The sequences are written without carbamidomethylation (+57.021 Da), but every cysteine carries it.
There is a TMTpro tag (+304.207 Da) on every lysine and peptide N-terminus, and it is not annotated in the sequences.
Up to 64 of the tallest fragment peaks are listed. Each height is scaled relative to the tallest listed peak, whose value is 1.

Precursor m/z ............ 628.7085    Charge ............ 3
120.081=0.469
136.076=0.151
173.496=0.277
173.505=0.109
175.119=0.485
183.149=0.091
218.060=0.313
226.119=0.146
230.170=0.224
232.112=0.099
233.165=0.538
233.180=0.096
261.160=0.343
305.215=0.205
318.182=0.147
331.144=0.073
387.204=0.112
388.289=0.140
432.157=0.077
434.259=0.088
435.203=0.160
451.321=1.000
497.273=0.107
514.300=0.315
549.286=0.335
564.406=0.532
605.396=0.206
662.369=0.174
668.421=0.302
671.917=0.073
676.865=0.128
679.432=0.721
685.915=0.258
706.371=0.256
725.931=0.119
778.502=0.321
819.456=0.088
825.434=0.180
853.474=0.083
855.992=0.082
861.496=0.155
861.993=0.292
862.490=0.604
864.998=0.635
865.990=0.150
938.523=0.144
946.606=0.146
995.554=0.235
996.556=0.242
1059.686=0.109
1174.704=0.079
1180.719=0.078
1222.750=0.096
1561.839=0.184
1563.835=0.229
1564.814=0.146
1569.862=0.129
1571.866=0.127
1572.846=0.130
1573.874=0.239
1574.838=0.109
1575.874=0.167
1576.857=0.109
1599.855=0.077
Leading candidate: EDLYLKPIQ[Deamidated]R (98%)
PTMs: deamidation on Q9 | Precursor mass error: +1.2 ppm | Share of listed intensity explained: 23% | Cleavages seen: 7 of 9 | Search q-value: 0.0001 | Measured neutral mass: 1883.104 Da
Interpreted peaks:
175.12	y1+ +R
514.30	y4+ +PIQ[Deamidated]
946.61	y5+ +K
1059.69	y6+ +L
1222.75	y7+ +Y
668.42	y8++ +L
725.93	y9++ +D
434.26	b1+ +E
549.29	b2+ +D
662.37	b3+ +L
825.43	b4+ +Y
938.52	b5+ +L
685.92	b6++ +K
497.27	y4-NH3+
136.08	Y immonium
305.22	tag ion

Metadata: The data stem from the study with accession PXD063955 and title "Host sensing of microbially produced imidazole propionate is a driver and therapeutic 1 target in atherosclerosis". Organism(s): Mus musculus. Proteins were subjected to digestion with trypsin. Instrument and fragmentation method: Orbitrap Fusion, HCD.